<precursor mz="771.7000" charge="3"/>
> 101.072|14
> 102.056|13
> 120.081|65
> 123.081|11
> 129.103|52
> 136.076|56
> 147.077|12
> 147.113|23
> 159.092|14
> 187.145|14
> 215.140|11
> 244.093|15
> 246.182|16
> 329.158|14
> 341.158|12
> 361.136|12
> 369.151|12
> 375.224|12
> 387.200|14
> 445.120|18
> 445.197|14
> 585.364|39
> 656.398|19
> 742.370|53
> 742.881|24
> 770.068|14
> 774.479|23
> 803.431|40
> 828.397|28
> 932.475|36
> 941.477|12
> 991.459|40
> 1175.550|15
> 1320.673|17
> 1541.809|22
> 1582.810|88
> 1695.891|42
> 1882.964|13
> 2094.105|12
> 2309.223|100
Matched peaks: y1+ +K 147.113; y2+ +V 246.182; y3+ +E 375.224; y5+ +PI 585.364; y6+ +A 656.398; y7+ +M(+15.99) 803.431; y8+ +E 932.475; y10+ +NE 1175.550; b8+ 828.397; b9+ +Y 991.459; y1-H2O+ 129.103; imm(E) 102.056; imm(F) 120.081; imm(Y) 136.076; imm(W) 159.092
Assignment: WKAANEAGYFNEEM(+15.99)APIEVK, probability 0.99
Elemental formula: C104H153N25O33S | Error: -0.1 ppm | Matched intensity: 44% | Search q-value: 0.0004 | Protein match: 3-ketoacyl-CoA thiolase, mitochondrial (Acaa2, Q8BWT1) | Protein positions: 190-209 | Organism: Mus musculus | Stretches of unproven order: W1-G8, N11-E12, P16-I17

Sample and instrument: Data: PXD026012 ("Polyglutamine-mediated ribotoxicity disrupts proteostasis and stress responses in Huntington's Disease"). Species in the dataset: Homo sapiens and Mus musculus. Conditions of this sample: method: HCD, Orbitrap MS/MS peak list (MaxQuant). For digestion, trypsin was used. Fragments with a clear isotope pattern were recalculated as singly charged ions.